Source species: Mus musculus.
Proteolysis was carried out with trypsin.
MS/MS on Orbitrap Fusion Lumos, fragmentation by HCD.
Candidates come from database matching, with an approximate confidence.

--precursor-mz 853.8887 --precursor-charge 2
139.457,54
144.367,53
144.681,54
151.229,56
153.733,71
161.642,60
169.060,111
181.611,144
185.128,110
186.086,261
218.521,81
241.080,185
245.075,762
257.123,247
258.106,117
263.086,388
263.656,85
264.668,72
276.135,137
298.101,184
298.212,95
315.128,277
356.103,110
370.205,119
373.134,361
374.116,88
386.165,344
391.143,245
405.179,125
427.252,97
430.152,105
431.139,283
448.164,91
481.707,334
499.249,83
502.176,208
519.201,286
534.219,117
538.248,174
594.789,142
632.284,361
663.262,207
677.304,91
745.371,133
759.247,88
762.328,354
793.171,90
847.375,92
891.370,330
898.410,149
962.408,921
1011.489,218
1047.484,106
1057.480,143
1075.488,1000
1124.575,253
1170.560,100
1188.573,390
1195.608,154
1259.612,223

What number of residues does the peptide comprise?
15 residues long.

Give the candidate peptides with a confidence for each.
M[Oxidation]KEEEVEALLAGQED
Certainty: 99%

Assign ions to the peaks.
m/z 1075.49: b9
m/z 962.41: b8
m/z 245.08: y2-H2O
m/z 1188.57: b10
m/z 263.09: y2
m/z 373.13: y3-H2O
m/z 632.28: y6
m/z 762.33: b6
m/z 386.17: internal-AGQE
m/z 481.71: b8++
m/z 891.37: b7
m/z 519.20: y5
m/z 431.14: y4-NH3
m/z 315.13: internal-GQE
m/z 186.09: internal-GQ
m/z 1124.58: b10-CH4SO
m/z 257.12: internal-AGQ
m/z 391.14: y3
m/z 1259.61: b11
m/z 1011.49: b9-CH4SO
m/z 502.18: y5-NH3
m/z 663.26: b5
m/z 538.25: b9++
m/z 1195.61: b11-CH4SO
m/z 898.41: b8-CH4SO
m/z 1057.48: b9-H2O
m/z 594.79: b10++
m/z 276.14: b2
m/z 745.37: y7
m/z 405.18: b3
m/z 370.21: internal-LAGQ
m/z 258.11: internal-QE
m/z 534.22: b4
m/z 185.13: internal-AL
m/z 430.15: y4-H2O
m/z 1170.56: b10-H2O
m/z 427.25: internal-EALL
m/z 298.21: internal-ALL
m/z 448.16: y4
m/z 374.12: y3-NH3

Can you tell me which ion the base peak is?
The peak at m/z 1075.488 is assigned to b9, which represents the first 9 residues (MKEEEVEAL), charge 1+.